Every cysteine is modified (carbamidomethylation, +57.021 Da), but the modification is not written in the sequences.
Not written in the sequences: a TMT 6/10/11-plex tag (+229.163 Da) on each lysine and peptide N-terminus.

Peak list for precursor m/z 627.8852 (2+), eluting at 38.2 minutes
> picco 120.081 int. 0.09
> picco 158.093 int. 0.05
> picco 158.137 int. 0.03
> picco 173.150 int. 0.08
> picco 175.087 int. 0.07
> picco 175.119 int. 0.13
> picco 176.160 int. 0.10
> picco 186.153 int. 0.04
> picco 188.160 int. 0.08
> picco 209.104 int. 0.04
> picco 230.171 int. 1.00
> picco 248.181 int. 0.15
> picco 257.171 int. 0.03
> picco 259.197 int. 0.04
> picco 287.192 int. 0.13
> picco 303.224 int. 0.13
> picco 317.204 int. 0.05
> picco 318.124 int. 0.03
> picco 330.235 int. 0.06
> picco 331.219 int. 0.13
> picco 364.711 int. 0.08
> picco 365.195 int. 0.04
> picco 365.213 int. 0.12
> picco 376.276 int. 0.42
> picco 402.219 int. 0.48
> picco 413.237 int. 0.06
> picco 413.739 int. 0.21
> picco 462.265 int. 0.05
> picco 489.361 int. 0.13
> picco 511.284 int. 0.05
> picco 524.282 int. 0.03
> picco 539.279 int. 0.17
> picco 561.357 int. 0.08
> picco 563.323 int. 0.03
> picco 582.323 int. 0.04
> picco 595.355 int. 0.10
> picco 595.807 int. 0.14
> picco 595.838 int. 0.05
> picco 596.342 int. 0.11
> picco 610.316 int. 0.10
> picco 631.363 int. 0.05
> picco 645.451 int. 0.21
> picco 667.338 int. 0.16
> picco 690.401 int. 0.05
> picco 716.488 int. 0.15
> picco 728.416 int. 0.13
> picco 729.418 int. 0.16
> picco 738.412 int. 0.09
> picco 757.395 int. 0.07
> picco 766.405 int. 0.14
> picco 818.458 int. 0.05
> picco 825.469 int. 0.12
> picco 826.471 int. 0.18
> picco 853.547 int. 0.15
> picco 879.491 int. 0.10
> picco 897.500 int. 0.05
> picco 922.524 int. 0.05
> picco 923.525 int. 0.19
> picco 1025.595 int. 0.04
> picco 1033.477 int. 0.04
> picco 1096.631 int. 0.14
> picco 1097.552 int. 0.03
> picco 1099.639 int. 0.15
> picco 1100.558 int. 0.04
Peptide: GDHAGVLK
Posterior probability: 99%
Not ruled out: n/a
PTMs: only the fixed ones
Precursor error: +4.8 ppm
Protein match: Fascin (Fscn1, Q61553)
Position in protein: 472-479
Protein's organism: Mus musculus
Measured neutral mass: 1253.756 Da
Order taken from the database: none
Fragment matches: whole tag = 230.17, a1 = 259.20, b1 = 287.19, int. HAGV = 365.20, y1 = 376.28, b2 = 402.22, y2 = 489.36, a3 = 511.28, b3 = 539.28, a4 = 582.32, b4 = 610.32, y4 = 645.45, b5 = 667.34, y5 = 716.49, a6 = 738.41, b6 = 766.41, y6 = 853.55, b7 = 879.49

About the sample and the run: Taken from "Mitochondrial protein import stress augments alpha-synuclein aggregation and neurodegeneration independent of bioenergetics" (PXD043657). Sample species: Mus musculus. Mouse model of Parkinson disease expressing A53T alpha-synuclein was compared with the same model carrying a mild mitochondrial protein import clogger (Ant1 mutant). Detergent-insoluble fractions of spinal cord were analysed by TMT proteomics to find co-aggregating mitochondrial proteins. Sample details: material: spinal cord, Triton X-100 insoluble fraction; extract: 0.5% Triton X-100 insoluble fraction. The sample was digested using trypsin. The instrument in this experiment was Orbitrap Fusion Lumos.